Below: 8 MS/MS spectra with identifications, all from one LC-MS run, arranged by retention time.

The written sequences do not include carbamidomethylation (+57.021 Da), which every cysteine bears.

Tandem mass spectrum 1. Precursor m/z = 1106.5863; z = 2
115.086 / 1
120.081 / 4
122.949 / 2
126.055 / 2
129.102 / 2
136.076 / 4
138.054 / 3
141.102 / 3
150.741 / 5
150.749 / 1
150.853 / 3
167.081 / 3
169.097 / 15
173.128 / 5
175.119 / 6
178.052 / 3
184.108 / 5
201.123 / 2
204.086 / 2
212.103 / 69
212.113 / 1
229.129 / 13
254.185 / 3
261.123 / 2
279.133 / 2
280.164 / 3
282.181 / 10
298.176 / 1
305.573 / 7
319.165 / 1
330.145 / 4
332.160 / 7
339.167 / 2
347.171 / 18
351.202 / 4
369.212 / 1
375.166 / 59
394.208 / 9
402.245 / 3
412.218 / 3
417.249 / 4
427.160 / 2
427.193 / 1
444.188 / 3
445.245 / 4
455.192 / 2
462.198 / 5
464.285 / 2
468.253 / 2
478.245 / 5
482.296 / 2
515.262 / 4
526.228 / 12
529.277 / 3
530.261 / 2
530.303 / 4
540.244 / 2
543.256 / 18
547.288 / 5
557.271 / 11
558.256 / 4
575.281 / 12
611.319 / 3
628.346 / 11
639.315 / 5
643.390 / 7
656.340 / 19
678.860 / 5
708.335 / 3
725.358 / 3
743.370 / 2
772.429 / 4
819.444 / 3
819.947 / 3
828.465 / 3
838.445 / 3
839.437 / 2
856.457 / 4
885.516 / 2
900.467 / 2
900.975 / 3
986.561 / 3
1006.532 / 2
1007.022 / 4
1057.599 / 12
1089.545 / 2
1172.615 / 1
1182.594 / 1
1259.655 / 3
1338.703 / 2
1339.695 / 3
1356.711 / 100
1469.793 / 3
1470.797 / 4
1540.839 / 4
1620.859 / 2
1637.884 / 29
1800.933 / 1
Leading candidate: SLPNYPAIPSDATLEIQNLR [secure, 99%]
Mods: none
Chemical formula: C98H158N26O32
Backbone bonds with an ion: 17 of 19
Organism: Mus musculus
Observed mass: 2211.158 Da
Termini: one end was not made by the enzyme
Stretches of unproven order: S1-L2, N18-L19
Identified fragments:
  136.076 Imm-Y
  141.102 int(PA-CO)
  169.097 int(PA)
  173.128 a2
  175.119 y1
  184.108 int(PN-CO)
  201.123 b2
  212.103 int(PN)
  261.123 int(YP)
  280.164 b3-H2O
  282.181 int(PAI)
  298.176 b3
  332.160 int(YPA)
  369.212 int(AIPS)
  375.166 int(PNY)
  394.208 b4-H2O
  402.245 y3
  412.218 b4
  445.245 int(YPAI)
  530.303 y4
  543.256 int(PNYPA)
  547.288 a5
  557.271 b5-H2O
  558.256 b5-NH3
  575.281 b5
  643.390 y5
  656.340 int(PNYPAI)
  678.860 y12^2+
  725.358 b7-H2O
  743.370 b7
  772.429 y6
  819.444 y15^2+
  819.947 y15^2+ M+1
  828.465 a8
  838.445 b8-H2O
  856.457 b8
  885.516 y7
  900.975 y16^2+
  986.561 y8
  1006.532 y18^2+
  1057.599 y9
  1172.615 y10
  1259.655 y11
  1338.703 y12-H2O
  1339.695 y12-NH3
  1356.711 y12
  1469.793 y13
  1470.797 y13 M+1
  1540.839 y14
  1620.859 y15-NH3
  1637.884 y15
  1800.933 y16

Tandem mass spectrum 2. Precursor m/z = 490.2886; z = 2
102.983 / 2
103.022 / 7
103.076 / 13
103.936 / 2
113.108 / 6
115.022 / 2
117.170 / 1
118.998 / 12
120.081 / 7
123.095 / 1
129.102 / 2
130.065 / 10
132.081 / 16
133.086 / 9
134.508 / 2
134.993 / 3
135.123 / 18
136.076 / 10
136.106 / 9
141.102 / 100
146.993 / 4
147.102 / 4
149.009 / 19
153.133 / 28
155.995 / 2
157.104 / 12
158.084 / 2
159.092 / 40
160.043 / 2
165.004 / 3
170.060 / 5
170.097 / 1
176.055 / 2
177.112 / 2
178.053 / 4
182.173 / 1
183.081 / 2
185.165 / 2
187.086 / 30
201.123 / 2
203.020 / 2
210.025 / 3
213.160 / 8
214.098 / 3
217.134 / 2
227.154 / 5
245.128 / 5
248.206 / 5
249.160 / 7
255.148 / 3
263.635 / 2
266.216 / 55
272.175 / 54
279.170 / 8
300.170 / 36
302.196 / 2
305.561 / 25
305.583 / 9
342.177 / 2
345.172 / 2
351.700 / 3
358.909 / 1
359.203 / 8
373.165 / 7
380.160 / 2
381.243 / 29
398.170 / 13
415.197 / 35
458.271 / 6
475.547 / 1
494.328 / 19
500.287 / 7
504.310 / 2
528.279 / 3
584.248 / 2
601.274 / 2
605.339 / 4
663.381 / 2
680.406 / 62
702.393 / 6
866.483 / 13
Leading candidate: LWWLDLK(+6.02) [secure, 99%]
Mods: a heavy SILAC label on K7
Chemical formula: C44[13C]6H72N10O10
Backbone bonds with an ion: 6 of 6
Organism: Mus musculus
Observed mass: 978.563 Da
Stretches of unproven order: none
Identified fragments:
  135.123 y1-H2O
  136.106 y1-NH3
  153.133 y1
  159.092 Imm-W
  248.206 y2-H2O
  266.216 y2
  272.175 a2
  300.170 b2
  381.243 y3
  415.197 int(WLD)
  494.328 y4
  528.279 int(WLDL)
  601.274 int(WWLD)
  663.381 y5-NH3
  680.406 y5
  866.483 y6

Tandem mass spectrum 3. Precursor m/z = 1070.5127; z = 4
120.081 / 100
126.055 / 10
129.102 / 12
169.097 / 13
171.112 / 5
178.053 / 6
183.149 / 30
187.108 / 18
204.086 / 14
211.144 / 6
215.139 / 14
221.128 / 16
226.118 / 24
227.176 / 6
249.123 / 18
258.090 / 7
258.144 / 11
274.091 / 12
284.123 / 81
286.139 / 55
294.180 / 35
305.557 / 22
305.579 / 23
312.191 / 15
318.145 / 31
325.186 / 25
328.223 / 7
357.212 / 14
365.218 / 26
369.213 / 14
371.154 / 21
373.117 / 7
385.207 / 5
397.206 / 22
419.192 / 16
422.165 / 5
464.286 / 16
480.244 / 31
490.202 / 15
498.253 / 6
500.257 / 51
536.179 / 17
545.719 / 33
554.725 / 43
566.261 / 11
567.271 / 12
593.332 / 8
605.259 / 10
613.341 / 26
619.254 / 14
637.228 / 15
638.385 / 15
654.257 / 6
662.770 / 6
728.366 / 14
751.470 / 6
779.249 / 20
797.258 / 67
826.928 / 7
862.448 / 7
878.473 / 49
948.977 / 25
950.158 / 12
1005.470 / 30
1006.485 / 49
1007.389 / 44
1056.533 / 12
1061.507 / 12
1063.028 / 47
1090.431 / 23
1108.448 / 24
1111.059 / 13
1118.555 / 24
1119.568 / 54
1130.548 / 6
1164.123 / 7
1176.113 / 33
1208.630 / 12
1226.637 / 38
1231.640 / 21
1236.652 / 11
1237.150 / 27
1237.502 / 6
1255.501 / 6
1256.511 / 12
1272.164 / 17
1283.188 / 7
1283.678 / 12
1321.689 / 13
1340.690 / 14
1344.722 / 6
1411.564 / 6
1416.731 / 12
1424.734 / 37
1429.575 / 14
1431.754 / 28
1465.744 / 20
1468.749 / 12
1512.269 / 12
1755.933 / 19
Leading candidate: CPDYTCPITFSSPADITILLDSSASVGSHNFETTKVFAK with an M+2 precursor [probable, 95%]
Mods: only the fixed ones
Chemical formula: C189H290N46O63S2
Backbone bonds with an ion: 21 of 38
Organism: Mus musculus
Observed mass: 4278.022 Da (M+2 peak)
Stretches of unproven order: C1-P2, P7-I8, P13-A14, S22-V26, G27-S28, H29-K35, F37-K39
Identified fragments:
  120.081 Imm-F
  129.102 y1-H2O
  258.090 b2
  258.144 int(ASV)
  284.123 int(PAD)
  294.180 int(PIT-H2O)
  312.191 int(PIT)
  328.223 int(ITI)
  365.218 y3
  371.154 int(SPAD)
  373.117 b3
  397.206 int(PADI)
  419.192 int(FSSP)
  464.286 y4
  498.253 int(PADIT)
  536.179 b4
  637.228 b5
  779.249 b6-H2O
  797.258 b6
  948.977 y18^2+
  950.158 y27^3+
  1006.485 y19^2+
  1007.389 b8
  1063.028 y20^2+
  1090.431 b9-H2O
  1108.448 b9
  1111.059 y21-NH3^2+
  1119.568 y21^2+
  1176.113 y22^2+
  1226.637 y23^2+
  1237.502 b10-H2O
  1255.501 b10
  1256.511 b10 M+1
  1283.188 y24^2+
  1283.678 y24^2+ M+1
  1321.689 y11
  1340.690 y25^2+
  1411.564 b12-H2O
  1424.734 y27^2+
  1429.575 b12
  1465.744 y13

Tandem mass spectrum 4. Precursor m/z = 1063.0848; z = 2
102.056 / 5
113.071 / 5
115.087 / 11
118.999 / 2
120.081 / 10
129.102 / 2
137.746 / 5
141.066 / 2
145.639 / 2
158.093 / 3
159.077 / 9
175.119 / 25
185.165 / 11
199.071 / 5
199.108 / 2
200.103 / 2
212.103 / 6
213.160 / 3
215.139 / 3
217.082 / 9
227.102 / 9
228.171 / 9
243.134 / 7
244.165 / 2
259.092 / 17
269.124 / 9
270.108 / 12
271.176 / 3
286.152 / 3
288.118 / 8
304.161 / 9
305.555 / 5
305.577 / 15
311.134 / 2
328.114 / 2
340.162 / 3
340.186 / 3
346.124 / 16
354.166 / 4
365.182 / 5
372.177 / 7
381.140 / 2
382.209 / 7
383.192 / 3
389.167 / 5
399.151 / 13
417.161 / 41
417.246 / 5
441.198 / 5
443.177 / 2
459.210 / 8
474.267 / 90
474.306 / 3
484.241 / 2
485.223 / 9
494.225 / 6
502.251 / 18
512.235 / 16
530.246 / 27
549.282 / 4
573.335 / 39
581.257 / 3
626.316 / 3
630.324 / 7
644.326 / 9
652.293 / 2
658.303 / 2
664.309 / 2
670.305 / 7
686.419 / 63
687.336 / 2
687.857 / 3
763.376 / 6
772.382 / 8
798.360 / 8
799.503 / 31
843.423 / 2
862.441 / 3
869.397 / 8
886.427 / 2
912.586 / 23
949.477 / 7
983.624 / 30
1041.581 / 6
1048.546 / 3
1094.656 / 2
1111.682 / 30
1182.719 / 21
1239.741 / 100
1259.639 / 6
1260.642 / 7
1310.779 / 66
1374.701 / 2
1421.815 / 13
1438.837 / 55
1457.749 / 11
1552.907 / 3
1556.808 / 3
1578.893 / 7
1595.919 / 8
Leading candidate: ASEELR(+0.98)QAGAQALILVGLER [probable, 90%]
Mods: citrullination on R6
Chemical formula: C91H157N27O31
Backbone bonds with an ion: 18 of 19
Organism: Mus musculus
Observed mass: 2124.155 Da
Stretches of unproven order: A1-S2
Identified fragments:
  102.056 Imm-E
  141.066 b2-H2O
  158.093 y1-NH3
  159.077 b2
  175.119 y1
  185.165 int(LV-CO)
  199.071 int(SE-H2O)
  200.103 int(QA)
  213.160 int(LV)
  215.139 int(EL-CO)
  217.082 int(SE)
  243.134 int(EL)
  259.092 int(EE)
  270.108 b3-H2O
  271.176 int(LR(+0.98))
  286.152 y2-H2O
  288.118 b3
  304.161 y2
  328.114 int(SEE-H2O)
  346.124 int(SEE)
  354.166 int(EEL-H2O)
  372.177 int(EEL)
  389.167 a4
  399.151 b4-H2O
  417.161 b4
  417.246 y3
  459.210 int(SEEL)
  474.267 y4
  502.251 a5
  512.235 b5-H2O
  530.246 b5
  573.335 y5
  670.305 b6-NH3
  686.419 y6
  687.336 b6
  798.360 b7-NH3
  799.503 y7
  869.397 b8-NH3
  886.427 b8
  912.586 y8
  983.624 y9
  1094.656 y10-NH3
  1111.682 y10
  1182.719 y11
  1239.741 y12
  1310.779 y13
  1421.815 y14-NH3
  1438.837 y14
  1578.893 y15-NH3
  1595.919 y15

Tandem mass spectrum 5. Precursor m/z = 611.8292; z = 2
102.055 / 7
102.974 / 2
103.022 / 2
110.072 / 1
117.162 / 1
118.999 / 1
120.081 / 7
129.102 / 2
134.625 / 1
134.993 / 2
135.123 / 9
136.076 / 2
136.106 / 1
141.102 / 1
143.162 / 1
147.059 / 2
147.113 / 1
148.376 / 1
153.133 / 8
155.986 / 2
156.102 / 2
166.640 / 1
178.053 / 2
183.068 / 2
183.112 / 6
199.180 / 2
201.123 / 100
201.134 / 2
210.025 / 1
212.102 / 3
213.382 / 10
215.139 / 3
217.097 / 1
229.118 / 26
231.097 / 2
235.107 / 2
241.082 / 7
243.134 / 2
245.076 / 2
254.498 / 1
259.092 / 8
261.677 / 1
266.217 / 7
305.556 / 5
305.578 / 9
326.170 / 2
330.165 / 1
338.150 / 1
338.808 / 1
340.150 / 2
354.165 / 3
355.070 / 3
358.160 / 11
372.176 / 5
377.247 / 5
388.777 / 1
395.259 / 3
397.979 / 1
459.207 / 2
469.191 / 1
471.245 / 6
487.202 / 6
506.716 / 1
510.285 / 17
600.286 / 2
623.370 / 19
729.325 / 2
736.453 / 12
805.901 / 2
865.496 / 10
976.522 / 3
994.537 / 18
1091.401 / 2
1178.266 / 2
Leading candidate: DIEEIIDELK(+6.02) [secure, 99%]
Mods: a heavy SILAC label on K10
Chemical formula: C47[13C]6H89N11O21
Backbone bonds with an ion: 8 of 9
Organism: Mus musculus
Observed mass: 1221.644 Da
Stretches of unproven order: D1-I2
Identified fragments:
  102.055 Imm-E
  135.123 y1-H2O
  136.106 y1-NH3
  153.133 y1
  201.123 a2
  215.139 int(IE-CO)
  229.118 b2
  231.097 int(EE-CO)
  241.082 int(EE-H2O)
  243.134 int(IE)
  245.076 int(DE)
  259.092 int(EE)
  266.217 y2
  330.165 a3
  340.150 b3-H2O
  354.165 int(IEE-H2O)
  358.160 b3
  372.176 int(IEE)
  377.247 y3-H2O
  395.259 y3
  459.207 a4
  469.191 b4-H2O
  471.245 int(EIID)
  487.202 b4
  510.285 y4
  600.286 b5
  623.370 y5
  736.453 y6
  865.496 y7
  976.522 y8-H2O
  994.537 y8

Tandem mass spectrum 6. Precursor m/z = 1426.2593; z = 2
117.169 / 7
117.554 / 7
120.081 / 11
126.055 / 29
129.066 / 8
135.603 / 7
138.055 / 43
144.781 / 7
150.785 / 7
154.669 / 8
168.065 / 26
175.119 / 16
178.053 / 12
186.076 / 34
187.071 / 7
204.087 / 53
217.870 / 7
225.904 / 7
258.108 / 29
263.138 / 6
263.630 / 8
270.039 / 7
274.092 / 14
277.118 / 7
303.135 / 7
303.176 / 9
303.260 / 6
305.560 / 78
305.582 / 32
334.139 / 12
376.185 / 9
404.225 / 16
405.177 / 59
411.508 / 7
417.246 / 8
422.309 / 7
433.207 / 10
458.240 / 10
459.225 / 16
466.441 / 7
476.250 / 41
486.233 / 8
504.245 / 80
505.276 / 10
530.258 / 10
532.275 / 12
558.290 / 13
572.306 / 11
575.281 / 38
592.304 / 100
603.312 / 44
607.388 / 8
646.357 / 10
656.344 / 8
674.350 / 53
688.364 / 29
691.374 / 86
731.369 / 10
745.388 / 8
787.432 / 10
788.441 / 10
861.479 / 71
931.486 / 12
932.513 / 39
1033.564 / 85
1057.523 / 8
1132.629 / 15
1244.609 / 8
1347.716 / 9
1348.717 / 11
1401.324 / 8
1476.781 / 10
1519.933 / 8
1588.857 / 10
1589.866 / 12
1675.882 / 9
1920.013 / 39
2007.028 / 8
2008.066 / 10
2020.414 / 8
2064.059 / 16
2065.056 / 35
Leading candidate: AGEFVVALGSPFSLQNTVTAGIVSTTQR with an M+1 precursor [secure, 99%]
Mods: none
Chemical formula: C126H204N34O41
Backbone bonds with an ion: 22 of 27
Organism: Mus musculus
Observed mass: 2850.504 Da (M+1 peak)
Stretches of unproven order: A1-G2, P11-F12, L14-Q15, N16-T17, G21-I22
Identified fragments:
  120.081 Imm-F
  129.066 b2
  175.119 y1
  187.071 int(GE)
  258.108 b3
  277.118 int(EF)
  303.176 y2
  334.139 int(GEF)
  376.185 int(EFV)
  404.225 y3
  405.177 b4
  417.246 int(FVVA)
  433.207 int(GEFV)
  476.250 a5
  486.233 b5-H2O
  504.245 b5
  505.276 y4
  575.281 y5-NH3
  592.304 y5
  603.312 b6
  646.357 a7
  656.344 b7-H2O
  674.350 b7
  691.374 y6
  787.432 b8
  788.441 b8 M+1
  861.479 y8
  931.486 b10
  932.513 y9
  1033.564 y10
  1132.629 y11
  1347.716 y13
  1348.717 y13 M+1
  1588.857 y15
  1589.866 y15 M+1
  1675.882 y16
  1920.013 y18
  2007.028 y19
  2064.059 y20
  2065.056 y20 M+1

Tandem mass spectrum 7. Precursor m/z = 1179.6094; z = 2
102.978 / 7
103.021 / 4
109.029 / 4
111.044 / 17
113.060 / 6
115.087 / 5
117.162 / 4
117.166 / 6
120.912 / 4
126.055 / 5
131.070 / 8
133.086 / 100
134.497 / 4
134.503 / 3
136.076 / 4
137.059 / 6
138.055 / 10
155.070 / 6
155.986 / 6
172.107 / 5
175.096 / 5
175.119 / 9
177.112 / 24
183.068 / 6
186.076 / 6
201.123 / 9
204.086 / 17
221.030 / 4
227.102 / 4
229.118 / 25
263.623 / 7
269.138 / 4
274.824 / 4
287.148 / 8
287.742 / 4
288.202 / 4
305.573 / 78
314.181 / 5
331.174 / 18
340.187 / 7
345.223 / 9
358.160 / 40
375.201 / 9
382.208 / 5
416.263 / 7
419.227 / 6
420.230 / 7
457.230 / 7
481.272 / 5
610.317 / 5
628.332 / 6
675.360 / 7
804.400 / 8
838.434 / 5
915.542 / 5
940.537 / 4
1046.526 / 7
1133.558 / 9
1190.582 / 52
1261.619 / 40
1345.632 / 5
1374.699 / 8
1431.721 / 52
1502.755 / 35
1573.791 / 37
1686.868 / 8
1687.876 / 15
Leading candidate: VEEVGRLAAGLAGSLEEQMAGLR with an M+2 precursor [probable, 90%]
Mods: none
Chemical formula: C99H170N30O34S
Backbone bonds with an ion: 18 of 22
Organism: Mus musculus
Observed mass: 2357.204 Da (M+2 peak)
Stretches of unproven order: V1-E2, G5-R6, L15-E16, Q18-M19
Identified fragments:
  175.119 y1
  201.123 a2
  229.118 b2
  288.202 y2
  345.223 y3
  358.160 b3
  416.263 y4
  457.230 b4
  675.360 y6
  804.400 y7
  1046.526 y9
  1133.558 y10
  1190.582 y11
  1261.619 y12
  1374.699 y13
  1431.721 y14
  1502.755 y15
  1573.791 y16
  1686.868 y17
  1687.876 y17 M+1

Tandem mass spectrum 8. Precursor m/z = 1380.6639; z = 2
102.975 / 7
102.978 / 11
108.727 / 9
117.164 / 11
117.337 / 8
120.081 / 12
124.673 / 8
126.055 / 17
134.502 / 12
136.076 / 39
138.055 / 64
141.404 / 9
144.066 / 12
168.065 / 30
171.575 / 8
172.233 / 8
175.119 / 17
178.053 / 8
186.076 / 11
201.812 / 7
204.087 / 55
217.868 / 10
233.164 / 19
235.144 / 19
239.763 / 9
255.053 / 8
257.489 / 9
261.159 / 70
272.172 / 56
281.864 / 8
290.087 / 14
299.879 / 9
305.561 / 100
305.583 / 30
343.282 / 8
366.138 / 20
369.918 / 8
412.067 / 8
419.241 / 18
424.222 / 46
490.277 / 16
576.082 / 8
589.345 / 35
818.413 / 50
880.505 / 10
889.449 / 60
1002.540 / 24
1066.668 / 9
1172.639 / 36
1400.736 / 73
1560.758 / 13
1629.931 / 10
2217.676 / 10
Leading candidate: LFYVGDGANDFCPMGLLAGGDVAFPR with an M+1 precursor [probable, 85%]
Mods: only the fixed ones
Chemical formula: C125H183N31O36S2
Backbone bonds with an ion: 13 of 25
Organism: Mus musculus
Observed mass: 2759.313 Da (M+1 peak)
Stretches of unproven order: L1-F2, V4-F11, P13-M14, G15-L16, G19-D21
Identified fragments:
  120.081 Imm-F
  136.076 Imm-Y
  175.119 y1
  233.164 a2
  261.159 b2
  272.172 y2
  419.241 y3
  424.222 b3
  490.277 y4
  589.345 y5
  818.413 y8
  889.449 y9
  1002.540 y10
  1172.639 y12
  1400.736 y14
  1560.758 y15

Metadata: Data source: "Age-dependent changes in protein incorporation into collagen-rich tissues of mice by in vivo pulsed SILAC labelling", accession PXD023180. The specimen is from Mus musculus. Bone/cartilage: DTT/IAA, 4 M GuHCl, trypsin; plasma and cryomilled skin: urea/SDS extraction, methanol/chloroform precipitation, trypsin; C18 SPE. Nano-LC (50 cm EASY-Spray, 60 min gradient) on Orbitrap Fusion Lumos or Q Exactive HF. Conditions of this sample: treatment: pulsed SILAC heavy lysine diet. Proteins were cut into peptides with trypsin. Fragmentation type: HCD.